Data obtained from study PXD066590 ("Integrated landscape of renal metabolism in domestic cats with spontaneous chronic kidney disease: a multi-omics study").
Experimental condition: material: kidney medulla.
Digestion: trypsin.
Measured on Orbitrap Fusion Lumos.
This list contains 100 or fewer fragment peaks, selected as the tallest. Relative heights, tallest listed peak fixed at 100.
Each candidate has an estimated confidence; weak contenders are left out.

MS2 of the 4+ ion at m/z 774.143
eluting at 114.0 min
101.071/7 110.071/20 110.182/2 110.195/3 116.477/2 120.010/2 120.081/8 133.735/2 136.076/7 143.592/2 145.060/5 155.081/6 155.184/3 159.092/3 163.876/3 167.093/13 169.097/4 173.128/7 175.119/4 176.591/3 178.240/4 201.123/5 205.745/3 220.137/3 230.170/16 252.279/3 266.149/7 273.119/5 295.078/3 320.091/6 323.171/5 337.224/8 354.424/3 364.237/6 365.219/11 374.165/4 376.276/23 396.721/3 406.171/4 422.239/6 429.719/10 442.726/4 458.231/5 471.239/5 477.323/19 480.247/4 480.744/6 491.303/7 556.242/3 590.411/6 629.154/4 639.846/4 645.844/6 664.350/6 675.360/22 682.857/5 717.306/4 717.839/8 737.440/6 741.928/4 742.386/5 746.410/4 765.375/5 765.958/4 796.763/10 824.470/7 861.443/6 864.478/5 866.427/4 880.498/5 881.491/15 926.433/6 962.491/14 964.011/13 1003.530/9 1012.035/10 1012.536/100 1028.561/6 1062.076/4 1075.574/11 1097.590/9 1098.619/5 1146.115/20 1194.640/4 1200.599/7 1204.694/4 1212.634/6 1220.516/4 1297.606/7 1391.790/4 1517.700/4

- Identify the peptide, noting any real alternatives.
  {"SGQTGSMGPPAVPPSFRPEDELEHLTK[TMT6plex]": 0.99}

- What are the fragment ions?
  101.071 → imm. Q
110.071 → imm. H
120.081 → imm. F
145.060 → b2
155.081 → internal-GP
169.097 → internal-PA
230.170 → whole tag
266.149 → internal-PPA
273.119 → b3
323.171 → internal-GPPA
364.237 → y4²⁺
365.219 → internal-PPAV
374.165 → b4
376.276 → y1
477.323 → y2
590.411 → y3
675.360 → y15³⁺
796.763 → y19³⁺
964.011 → y14²⁺
1003.530 → y15-H2O²⁺
1012.536 → y15²⁺
1062.076 → y16²⁺
1097.590 → y17²⁺
1146.115 → y18²⁺
1194.640 → y19²⁺

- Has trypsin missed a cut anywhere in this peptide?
  No, none.

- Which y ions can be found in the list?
  y1, y2, y3, y4, y14, y15, y16, y17, y18 and y19.

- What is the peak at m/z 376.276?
  At m/z 376.276 the ion is y1, which denotes the last residue (K), charge 1+.

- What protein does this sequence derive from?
  LIM zinc-binding domain-containing protein (LPP, A0ABI8AAJ6), residues 397 to 423.